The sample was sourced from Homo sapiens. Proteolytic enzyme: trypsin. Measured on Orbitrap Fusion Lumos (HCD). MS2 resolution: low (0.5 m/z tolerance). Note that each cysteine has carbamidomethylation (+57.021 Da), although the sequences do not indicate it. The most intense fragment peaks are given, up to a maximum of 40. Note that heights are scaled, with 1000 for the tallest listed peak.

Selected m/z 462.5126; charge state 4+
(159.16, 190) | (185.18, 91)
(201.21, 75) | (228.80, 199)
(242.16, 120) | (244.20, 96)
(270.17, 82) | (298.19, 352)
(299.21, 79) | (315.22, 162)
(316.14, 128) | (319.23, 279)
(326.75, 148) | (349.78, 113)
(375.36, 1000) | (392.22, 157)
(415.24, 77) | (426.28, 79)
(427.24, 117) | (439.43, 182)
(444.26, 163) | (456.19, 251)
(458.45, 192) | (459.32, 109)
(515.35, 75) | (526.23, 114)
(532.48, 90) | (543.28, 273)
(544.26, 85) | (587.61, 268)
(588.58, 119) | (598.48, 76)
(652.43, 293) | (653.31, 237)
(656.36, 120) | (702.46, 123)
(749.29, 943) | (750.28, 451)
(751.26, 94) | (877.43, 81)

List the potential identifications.
  KDSLVLQWKPPVHSGR	confident, 99%

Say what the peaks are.
y3 +SGR 319.23
y4 +H 456.19
y4++ 228.80
y6 +PV 652.43
y6++ 326.75
y7 +P 749.29
y7++ 375.36
y8 +K 877.43
y8++ 439.43
y9++ +W 532.48
y12++ +VLQ 702.46
b2 +KD 244.20
b4 +SL 444.26
b5 +V 543.28
b6 +L 656.36
b10++ 598.48
b4-H2O 426.28
b4-NH3 427.24
b5-NH3 526.23
a5 515.35
imm. W 159.16
b5 13C 544.26
y7 13C 750.28

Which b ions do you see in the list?
b2, b4, b5, b6 and b10.

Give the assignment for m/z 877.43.
The identity of the m/z 877.43 peak is y8: the last 8 residues (KPPVHSGR), charge 1+.

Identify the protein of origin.
Myomesin-1 (MYOM1, P52179), residues 1052 to 1067.

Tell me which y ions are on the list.
y3, y4, y6, y7, y8, y9 and y12.